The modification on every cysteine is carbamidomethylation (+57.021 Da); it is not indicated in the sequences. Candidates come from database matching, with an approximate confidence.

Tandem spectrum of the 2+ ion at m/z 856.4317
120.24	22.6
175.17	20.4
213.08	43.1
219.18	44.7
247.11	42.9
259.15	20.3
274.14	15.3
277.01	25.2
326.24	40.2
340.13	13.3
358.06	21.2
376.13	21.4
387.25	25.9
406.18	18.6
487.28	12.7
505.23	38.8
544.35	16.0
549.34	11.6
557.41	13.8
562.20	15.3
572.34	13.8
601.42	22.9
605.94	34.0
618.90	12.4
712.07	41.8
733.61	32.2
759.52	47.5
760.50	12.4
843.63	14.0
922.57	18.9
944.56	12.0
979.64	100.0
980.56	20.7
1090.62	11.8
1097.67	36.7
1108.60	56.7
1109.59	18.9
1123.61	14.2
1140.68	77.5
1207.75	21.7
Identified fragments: 175.17 = y1 +R; 274.14 = y2 +V; 387.25 = y3 +L; 557.41 = y5 +AV; 759.52 = y7 +SD; 922.57 = y8 +Y; 979.64 = y9 +G; 1108.60 = y10 +E; 1207.75 = y11 +V; 247.11 = b2 +VF; 376.13 = b3 +E; 505.23 = b4 +E; 1090.62 = y10-H2O; 358.06 = b3-H2O; 487.28 = b4-H2O; 219.18 = a2; 733.61 = y13(2+) or b6; 120.24 = immonium F; 760.50 = y7 iso1; 980.56 = y9 iso1; 1109.59 = y10 iso1
Call: VFEEVEGYSDAVLVR (99%)
PTMs: none
Error: +1.4 ppm
Explained intensity: 56%
Protein match: GTP cyclohydrolase 1 (folE, Q84FV8)
Precursor neutral mass: 1710.849 Da

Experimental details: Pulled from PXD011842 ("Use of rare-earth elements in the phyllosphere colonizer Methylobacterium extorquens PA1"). The sample was taken from Methylorubrum extorquens PA1. Conditions of this sample: strain: PA1; material: bacterial cells. The peptides result from digestion with trypsin. These are HCD spectra acquired on Orbitrap Fusion. The fragment scans are low resolution (about ±0.5 m/z).